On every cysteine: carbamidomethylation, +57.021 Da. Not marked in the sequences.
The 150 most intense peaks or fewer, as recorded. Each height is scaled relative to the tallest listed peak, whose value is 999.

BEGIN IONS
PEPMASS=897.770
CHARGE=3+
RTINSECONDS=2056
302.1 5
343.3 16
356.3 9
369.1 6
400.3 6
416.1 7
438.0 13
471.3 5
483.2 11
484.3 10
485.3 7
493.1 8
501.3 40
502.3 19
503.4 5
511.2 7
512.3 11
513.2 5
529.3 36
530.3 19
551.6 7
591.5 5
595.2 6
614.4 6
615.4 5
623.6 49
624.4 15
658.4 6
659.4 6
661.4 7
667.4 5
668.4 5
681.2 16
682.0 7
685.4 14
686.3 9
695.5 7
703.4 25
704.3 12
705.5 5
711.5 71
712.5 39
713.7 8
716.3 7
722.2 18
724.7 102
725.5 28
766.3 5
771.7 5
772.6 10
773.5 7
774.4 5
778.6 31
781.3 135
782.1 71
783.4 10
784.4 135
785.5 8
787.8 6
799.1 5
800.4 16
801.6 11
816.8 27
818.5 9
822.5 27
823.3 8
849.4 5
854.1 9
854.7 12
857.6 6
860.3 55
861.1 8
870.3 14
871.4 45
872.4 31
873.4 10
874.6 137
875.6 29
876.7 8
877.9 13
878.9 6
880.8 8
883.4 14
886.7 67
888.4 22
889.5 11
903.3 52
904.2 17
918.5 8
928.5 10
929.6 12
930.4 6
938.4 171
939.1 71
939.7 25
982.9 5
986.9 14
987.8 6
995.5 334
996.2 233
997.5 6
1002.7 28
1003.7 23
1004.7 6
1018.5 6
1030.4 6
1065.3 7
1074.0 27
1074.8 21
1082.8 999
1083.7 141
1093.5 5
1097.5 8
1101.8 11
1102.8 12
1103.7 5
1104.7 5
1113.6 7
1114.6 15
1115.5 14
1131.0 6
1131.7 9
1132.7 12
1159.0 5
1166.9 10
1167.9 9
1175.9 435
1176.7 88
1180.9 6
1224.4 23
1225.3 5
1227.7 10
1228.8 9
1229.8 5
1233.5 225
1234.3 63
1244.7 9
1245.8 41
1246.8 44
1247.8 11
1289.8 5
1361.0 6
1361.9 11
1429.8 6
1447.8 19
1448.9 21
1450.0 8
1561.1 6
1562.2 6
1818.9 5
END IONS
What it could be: unidentified

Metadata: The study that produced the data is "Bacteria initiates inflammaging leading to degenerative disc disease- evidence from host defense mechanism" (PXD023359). Biological source: Homo sapiens. The enzyme used for digestion was trypsin. The instrument was LTQ Orbitrap Velos, and the fragmentation method was CID. Fragment m/z values are accurate only to about 0.5.